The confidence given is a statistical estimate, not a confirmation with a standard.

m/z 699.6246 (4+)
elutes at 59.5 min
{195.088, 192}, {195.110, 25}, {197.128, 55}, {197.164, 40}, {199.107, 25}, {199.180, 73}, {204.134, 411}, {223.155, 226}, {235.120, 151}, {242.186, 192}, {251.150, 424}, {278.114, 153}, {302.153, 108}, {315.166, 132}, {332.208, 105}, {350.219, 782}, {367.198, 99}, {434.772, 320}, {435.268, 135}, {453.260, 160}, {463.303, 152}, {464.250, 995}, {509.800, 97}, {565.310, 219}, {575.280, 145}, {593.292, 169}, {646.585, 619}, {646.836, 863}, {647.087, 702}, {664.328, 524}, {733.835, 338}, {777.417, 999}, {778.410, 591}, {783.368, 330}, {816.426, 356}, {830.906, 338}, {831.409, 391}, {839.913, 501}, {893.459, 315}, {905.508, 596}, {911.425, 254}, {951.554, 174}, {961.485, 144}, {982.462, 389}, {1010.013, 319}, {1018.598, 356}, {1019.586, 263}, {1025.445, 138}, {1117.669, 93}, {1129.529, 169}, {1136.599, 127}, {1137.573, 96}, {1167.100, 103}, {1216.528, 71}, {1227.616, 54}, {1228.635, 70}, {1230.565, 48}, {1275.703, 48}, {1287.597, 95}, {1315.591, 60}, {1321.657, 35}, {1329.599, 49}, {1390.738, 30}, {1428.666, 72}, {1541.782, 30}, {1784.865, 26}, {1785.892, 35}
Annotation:
y2 +GK 204.13
y3 +Y 367.20
y4 +P 464.25
y5 +E 593.29
y6 +A 664.33
y7 +L 777.42
y8 +K 905.51
y8++ 453.26
y9 +L 1018.60
y9++ 509.80
y10 +V 1117.67
y18++ 961.49
y19++ +P 1010.01
y22++ +SNL 1167.10
y24++++ +HL 646.59
b3 +VIH 350.22
b4 +L 463.30
b16++ 839.91
y5-H2O 575.28
b3-H2O 332.21
b16-H2O++ 830.91
internal-IH-CO 223.16
internal-PH 235.12
internal-LK 242.19
internal-IH 251.15
internal-LSN 315.17
y24++++ 13C 646.84
y24++++ 13C2 647.09
b16-H2O++ 13C 831.41
Peptide call: VIHLSNLPHSGYSDSAVLKLAEPYGK
Estimated probability: 0.99
Competing matches: nothing close
PTMs: none; Formula: C127H199N33O38; Theoretical neutral mass: 2794.4654 Da; Precursor mass error: +1.4 ppm; Bonds covered: 14 of 25; Precursor neutral mass: 2794.469 Da; Residues the ladder does not order: V1-I2, S5-L7, H9-A16, G25-K26

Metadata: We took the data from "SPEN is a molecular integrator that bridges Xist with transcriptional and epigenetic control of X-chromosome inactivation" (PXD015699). The sample under study is from Mus musculus. The sample: material: nuclear extract; extract: GFP-trap immunoprecipitate. Protein digestion was performed with trypsin. Instrument: Q Exactive HF-X (fragmentation by HCD).